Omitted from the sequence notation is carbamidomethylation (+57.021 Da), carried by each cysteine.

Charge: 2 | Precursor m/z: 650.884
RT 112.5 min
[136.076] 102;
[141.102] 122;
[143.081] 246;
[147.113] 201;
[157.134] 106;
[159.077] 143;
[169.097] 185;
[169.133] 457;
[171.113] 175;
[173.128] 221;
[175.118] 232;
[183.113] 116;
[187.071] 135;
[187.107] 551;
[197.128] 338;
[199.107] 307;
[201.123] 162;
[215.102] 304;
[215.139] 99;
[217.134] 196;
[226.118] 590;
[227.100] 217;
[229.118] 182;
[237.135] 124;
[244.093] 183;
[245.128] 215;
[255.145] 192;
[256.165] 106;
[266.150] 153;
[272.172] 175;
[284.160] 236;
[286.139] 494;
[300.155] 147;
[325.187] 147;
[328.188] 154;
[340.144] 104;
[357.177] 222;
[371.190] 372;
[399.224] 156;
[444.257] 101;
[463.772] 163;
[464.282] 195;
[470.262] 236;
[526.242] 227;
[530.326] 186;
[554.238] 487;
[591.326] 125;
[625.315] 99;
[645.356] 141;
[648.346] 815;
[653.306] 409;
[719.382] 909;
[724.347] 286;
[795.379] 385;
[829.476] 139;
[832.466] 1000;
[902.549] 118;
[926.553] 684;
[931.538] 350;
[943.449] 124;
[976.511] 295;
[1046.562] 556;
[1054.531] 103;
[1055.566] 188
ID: SIPTFTVVIPAR
Confidence: highly likely, 85%
Modified residues: none; Molecular formula: C61H101N15O16; Calculated mass: 1299.7551 Da; Share of listed intensity explained: 6%; Protein: 3-deoxy-manno-octulosonate cytidylyltransferase (kdsB, Q1LR07); Species: Cupriavidus metallidurans; Measured neutral mass: 1299.753 Da; Residues the ladder does not order: S1-I2, P3-T4, F5-A11
Fragment ions:
173.13,a(2)
175.12,y(1)
183.11,b(2)-H2O
201.12,b(2)
399.22,b(4)
902.55,y(8)
Likely co-fragmented peptide: AAIDVLAGFATPR/2 at m/z 651.36, with b(2) 143.08, b(3) 256.17, y(2) 272.17, b(4) 371.19, y(4) 444.26, b(5) 470.26, y(5) 591.33, y(6) 648.35, y(7) 719.38, y(8) 832.47, y(9) 931.54, y(10) 1046.56

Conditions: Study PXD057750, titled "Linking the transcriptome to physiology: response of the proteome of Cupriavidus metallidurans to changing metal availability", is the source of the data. Sample origin: Cupriavidus metallidurans CH34. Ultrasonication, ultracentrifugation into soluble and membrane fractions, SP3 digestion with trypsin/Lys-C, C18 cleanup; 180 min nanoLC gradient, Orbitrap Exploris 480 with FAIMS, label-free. Sample conditions: medium: Tris-buffered mineral salt medium with sodium gluconate. Proteolysis: trypsin. The mass spectrometer used was Orbitrap Exploris 480, with HCD as the fragmentation method.